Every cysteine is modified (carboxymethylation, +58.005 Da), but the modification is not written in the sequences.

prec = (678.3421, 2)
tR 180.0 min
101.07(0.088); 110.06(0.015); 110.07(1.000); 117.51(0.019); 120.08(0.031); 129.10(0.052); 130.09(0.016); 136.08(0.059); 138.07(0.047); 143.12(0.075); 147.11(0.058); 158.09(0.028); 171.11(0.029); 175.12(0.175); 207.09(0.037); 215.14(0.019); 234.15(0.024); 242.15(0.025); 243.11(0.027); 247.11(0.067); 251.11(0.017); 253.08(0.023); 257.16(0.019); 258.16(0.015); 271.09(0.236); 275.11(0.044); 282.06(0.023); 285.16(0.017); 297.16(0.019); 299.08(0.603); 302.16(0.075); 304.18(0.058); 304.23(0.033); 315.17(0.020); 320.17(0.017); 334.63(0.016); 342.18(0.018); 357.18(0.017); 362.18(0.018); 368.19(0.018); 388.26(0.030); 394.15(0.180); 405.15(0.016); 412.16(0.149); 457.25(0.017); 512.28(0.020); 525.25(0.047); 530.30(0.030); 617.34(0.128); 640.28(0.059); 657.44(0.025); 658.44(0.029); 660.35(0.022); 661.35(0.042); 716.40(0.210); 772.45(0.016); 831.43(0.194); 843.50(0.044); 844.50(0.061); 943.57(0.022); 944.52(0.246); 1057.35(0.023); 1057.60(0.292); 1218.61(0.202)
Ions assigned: 175.12 is y1+ | 530.30 is y5+ | 617.34 is y6+ | 716.40 is y7+ | 831.43 is y8+ | 944.52 is y9+ | 1057.60 is y10+ | 1218.61 is y11+ | 299.08 is b2+ | 412.16 is b3+ | 525.25 is b4+ | 640.28 is b5+ | 158.09 is y1-NH3+ | 257.16 is y2-NH3+ | 394.15 is b3-H2O+ | 271.09 is a2+ | 143.12 is internal AV-CO | 171.11 is internal AV | 247.11 is internal CI-CO | 275.11 is internal CI | 285.16 is internal NAV | 110.07 is Imm-H
Best candidate: HCILDVSANAVR
P(correct): 99%
Precursor error: +2.4 ppm | Explained intensity: 76% | Backbone bonds with an ion: 8 of 11 | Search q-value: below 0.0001 | Residues the ladder does not order: A8-V11

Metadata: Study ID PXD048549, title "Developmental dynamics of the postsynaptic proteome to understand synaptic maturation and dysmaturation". Species in the dataset: Callithrix jacchus and Mus musculus. Sample details: health: normal; time: adult; extract: postsynaptic density fraction. Protease: trypsin. Acquired on Q Exactive HF-X with HCD.